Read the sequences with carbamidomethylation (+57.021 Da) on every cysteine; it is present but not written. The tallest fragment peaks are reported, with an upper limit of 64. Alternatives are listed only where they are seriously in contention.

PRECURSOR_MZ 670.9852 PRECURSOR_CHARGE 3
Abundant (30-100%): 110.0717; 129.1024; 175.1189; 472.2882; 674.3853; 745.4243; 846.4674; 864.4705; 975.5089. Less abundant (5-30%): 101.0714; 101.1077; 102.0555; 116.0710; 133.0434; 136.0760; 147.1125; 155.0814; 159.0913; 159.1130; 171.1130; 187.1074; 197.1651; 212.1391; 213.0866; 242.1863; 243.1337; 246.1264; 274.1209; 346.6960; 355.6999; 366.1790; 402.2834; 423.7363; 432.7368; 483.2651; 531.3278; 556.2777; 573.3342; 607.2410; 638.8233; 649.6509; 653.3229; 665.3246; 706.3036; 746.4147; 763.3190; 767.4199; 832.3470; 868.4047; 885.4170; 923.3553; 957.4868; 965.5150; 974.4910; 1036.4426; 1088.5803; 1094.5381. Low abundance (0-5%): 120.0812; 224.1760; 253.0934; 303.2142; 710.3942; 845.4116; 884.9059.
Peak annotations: 175.1189 = y1 +R | 303.2142 = y2 +K | 402.2834 = y3 +V | 531.3278 = y4 +E | 674.3853 = y5 +E(me) | 745.4243 = y6 +A | 846.4674 = y7 +T | 423.7363 = y7^2 | 975.5089 = y8 +E | 1088.5803 = y9 +L | 653.3229 = y11^2 +GC | 868.4047 = y15^2 | 607.2410 = b5 | 706.3036 = b6 +V | 763.3190 = b7 +G | 923.3553 = b8 +C | 1036.4426 = b9 +L | 957.4868 = y8-H2O | 212.1391 = b2-CH4SO | 101.1077 = a1 | 649.6509 = precursor-CH4SO^3 | 665.3246 = precursor-NH3^3 | 102.0555 = imm E | 133.0434 = imm C(cam)
Best candidate: KM(ox)EDSVGCLETAE(me)EVKR
Estimated confidence: fairly confident
Modifications: oxidation on M2 and methylation on E13 | Chemical formula: C81H139N23O32S2 | Theoretical neutral mass: 2009.9398 Da | Matched intensity: 44% | Bond coverage: 13 of 16 | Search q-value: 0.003 | Source protein: Myosin-9 (MYH9, P35579) | Precursor neutral mass: 2009.934 Da

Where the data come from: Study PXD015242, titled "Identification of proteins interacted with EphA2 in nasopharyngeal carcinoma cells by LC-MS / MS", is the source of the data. Taxonomy: Homo sapiens. Conditions of this sample: strain: 5-8F nasopharyngeal carcinoma cell line; material: cell lysate; health: nasopharyngeal carcinoma; extract: anti-EphA2 co-immunoprecipitate, SDS-PAGE in-gel tryptic digest. Digestion of the proteins employed trypsin. MS/MS on Q Exactive, fragmentation by HCD.